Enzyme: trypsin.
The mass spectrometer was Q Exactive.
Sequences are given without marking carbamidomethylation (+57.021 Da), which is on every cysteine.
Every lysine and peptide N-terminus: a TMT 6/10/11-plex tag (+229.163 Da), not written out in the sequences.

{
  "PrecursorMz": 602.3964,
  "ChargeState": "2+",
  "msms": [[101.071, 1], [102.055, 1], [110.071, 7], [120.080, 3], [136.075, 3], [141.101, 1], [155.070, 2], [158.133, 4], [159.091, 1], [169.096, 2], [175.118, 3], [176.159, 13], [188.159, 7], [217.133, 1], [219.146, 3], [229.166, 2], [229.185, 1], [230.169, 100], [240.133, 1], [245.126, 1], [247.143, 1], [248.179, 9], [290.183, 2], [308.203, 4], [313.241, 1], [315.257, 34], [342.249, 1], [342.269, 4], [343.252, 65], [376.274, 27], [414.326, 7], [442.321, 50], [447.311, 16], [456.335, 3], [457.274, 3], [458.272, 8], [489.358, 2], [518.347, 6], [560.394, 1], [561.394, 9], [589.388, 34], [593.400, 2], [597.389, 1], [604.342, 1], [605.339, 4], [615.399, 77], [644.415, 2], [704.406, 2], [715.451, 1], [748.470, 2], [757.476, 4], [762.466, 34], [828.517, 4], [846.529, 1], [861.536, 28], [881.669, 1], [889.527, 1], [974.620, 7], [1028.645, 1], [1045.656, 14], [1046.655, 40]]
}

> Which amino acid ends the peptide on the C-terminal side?
It is lysine (K).

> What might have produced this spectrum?
  IVFPAAK (99%)

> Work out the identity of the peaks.
230.17 is tag ion, 615.40 is y_4, 343.25 is b_1, 442.32 is b_2, 589.39 is b_3, 315.26 is a_1, 762.47 is y_5, 861.54 is y_6, 376.27 is y_1, 447.31 is y_2, 561.39 is a_3, 414.33 is a_2, 518.35 is y_3, 757.48 is b_5, 308.20 is y_4²⁺, 828.52 is b_6, 120.08 is immonium F, 219.15 is internal VF-CO, 169.10 is internal PA, 240.13 is internal PAA, 597.39 is y_4-H2O, 245.13 is internal FP, 217.13 is internal FP-CO, 247.14 is internal VF, 141.10 is internal PA-CO

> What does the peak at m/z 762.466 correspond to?
The ion y_5 gives the peak at m/z 762.466; it corresponds to the last 5 residues (FPAAK), charge 1+.

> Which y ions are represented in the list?
y1, y2, y3, y4, y5 and y6.